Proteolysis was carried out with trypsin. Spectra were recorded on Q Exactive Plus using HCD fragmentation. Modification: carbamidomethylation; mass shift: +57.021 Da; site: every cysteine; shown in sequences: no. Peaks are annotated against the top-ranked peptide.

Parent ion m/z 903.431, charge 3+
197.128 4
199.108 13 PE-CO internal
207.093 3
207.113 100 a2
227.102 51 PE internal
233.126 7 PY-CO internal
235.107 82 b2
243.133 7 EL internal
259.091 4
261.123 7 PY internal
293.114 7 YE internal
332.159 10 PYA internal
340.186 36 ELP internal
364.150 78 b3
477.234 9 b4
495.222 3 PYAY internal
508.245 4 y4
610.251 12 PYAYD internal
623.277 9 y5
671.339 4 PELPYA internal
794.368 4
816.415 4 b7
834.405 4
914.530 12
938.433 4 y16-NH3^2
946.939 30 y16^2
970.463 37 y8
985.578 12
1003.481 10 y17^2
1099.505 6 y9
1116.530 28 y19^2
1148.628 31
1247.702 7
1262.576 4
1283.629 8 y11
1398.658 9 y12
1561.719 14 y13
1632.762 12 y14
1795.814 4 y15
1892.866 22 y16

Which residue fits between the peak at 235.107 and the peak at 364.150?
Gap of 129.043 observed, consistent with residue mass 129.043 for glutamate (E).

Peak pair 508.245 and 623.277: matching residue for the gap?
The gap is 115.032, which matches aspartate (D), residue mass 115.027.

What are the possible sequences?
AYELPELPYAYDALEPHIDKETM
ID confidence: 0.99
Could also be: -

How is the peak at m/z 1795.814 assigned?
The peak at m/z 1795.814 is y15: the last 15 residues (YAYDALEPHIDKETM), charge 1+.

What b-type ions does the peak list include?
b2, b3, b4 and b7.

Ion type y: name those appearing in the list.
y4, y5, y8, y9, y11, y12, y13, y14, y15, y16, y17 and y19.